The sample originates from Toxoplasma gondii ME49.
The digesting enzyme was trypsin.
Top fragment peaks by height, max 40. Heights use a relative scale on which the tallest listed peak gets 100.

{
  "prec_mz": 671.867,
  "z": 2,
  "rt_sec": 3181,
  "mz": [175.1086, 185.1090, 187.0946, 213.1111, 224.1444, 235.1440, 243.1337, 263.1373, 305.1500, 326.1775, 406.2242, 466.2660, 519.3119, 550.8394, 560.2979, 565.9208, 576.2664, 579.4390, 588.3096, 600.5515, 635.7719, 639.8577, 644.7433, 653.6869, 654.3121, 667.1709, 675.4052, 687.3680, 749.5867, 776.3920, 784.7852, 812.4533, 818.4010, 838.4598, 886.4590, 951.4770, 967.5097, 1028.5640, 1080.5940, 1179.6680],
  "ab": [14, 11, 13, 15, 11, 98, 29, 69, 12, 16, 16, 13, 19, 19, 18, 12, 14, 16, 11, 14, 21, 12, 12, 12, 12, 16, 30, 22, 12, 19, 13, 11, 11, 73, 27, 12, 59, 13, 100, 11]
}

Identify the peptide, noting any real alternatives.
YVIEYGVLTGTK, probability 99%

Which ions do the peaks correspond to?
ion	m/z
y10	1080.5940
a2	235.1440
y8	838.4598
b2	263.1373
y9	967.5097
y7	675.4052
internal IE	243.1337
y5	519.3119
y4	406.2242
y11	1179.6680

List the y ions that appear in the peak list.
y4, y5, y7, y8, y9, y10 and y11.